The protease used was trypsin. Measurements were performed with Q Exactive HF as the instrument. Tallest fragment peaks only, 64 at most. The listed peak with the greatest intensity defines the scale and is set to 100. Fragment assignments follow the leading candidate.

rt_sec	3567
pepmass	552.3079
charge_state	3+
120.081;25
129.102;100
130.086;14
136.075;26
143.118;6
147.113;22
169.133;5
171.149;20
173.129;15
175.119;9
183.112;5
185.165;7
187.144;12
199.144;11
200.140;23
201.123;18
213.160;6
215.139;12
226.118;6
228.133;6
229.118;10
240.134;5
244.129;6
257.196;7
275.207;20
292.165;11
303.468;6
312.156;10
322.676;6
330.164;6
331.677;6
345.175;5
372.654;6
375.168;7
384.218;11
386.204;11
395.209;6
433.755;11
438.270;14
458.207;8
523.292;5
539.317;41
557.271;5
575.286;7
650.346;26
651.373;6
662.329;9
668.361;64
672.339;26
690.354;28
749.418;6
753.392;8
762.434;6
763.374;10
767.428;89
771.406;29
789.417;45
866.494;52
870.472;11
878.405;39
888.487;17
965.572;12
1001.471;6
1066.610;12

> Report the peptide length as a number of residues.
Residues: 14.

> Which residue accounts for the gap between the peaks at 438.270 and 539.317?
Delta = 101.047; match: threonine (T) (residue mass 101.048).

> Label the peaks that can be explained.
  129.102 y1-H2O
  767.428 y6
  668.361 y5
  866.494 y7
  789.417 b7
  539.317 y4
  771.406 b7-H2O
  690.354 b6
  672.339 b6-H2O
  136.075 Imm-Y
  650.346 y5-H2O
  147.113 y1
  171.149 internal VV-CO
  275.207 y2
  201.123 internal TV
  888.487 b8
  173.129 internal TV-CO
  438.270 y3
  130.086 y1-NH3
  965.572 y8
  187.144 internal TI-CO
  1066.610 y9
  215.139 internal TI
  870.472 b8-H2O
  433.755 y7 2+
  199.144 internal VV
  292.165 internal YK
  386.204 b7-H2O 2+
  384.218 y6 2+
  229.118 internal VE
  312.156 internal VET-H2O
  458.207 b4-H2O
  375.168 b3
  257.196 y2-H2O
  762.434 y13 2+
  395.209 b7 2+
  244.129 internal DK
  749.418 y6-H2O
  330.164 internal VET
  345.175 internal DKT
  183.112 internal TV-H2O

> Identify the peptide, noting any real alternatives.
1. MDKTITVVVETYKK - firm

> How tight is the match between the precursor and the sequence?
The theoretical value, m/z 552.3077, yields a relative error of +0.4 ppm.